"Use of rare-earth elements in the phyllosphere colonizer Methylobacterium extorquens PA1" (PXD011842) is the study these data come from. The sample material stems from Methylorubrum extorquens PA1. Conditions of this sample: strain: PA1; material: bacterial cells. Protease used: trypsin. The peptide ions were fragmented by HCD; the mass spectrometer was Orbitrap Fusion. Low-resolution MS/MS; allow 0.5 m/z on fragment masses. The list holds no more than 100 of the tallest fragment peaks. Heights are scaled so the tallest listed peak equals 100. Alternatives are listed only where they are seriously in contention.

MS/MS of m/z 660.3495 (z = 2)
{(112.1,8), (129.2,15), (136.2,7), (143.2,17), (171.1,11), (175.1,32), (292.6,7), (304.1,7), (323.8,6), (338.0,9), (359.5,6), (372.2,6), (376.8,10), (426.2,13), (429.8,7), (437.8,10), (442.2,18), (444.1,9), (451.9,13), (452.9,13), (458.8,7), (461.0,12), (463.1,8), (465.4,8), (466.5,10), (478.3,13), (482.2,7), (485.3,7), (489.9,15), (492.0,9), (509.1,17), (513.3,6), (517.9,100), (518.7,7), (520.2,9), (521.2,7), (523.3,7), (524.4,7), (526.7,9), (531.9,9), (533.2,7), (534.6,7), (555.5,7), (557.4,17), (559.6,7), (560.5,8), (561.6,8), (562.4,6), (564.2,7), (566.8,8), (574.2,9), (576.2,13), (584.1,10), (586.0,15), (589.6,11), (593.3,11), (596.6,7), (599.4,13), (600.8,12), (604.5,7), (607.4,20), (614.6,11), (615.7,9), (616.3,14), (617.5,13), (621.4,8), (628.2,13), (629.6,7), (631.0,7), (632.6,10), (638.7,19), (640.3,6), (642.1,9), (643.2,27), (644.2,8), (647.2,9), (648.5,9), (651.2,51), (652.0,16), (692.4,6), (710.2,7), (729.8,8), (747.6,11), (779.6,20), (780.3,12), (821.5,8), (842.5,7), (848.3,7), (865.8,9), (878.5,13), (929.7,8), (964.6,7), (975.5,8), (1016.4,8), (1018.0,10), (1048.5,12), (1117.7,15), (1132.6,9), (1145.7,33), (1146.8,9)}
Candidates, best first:
  AVDRVSTISSER [very high, 99%]
Modifications: none; Elemental formula: C53H94N18O21; Calculated monoisotopic mass: 1318.6841 Da; Precursor mass error: +0.3 ppm; Backbone bonds with an ion: 9 of 11; Order not shown by the fragments: A1-V2, T7-I8
Interpreted peaks: a2 at 143.2 | b2 at 171.1 | y1 at 175.1 | y2 at 304.1 | b4 at 442.2 | y4 at 478.3 | a5 at 513.3 | y9++ at 517.9 | b5-H2O at 523.3 | prec-H2O++ at 651.2 | y6 at 692.4 | y7 at 779.6 | b8 at 842.5 | y8 at 878.5 | b9 at 929.7 | b10 at 1016.4 | y10-NH3 at 1132.6 | b11 at 1145.7 | b11 13C at 1146.8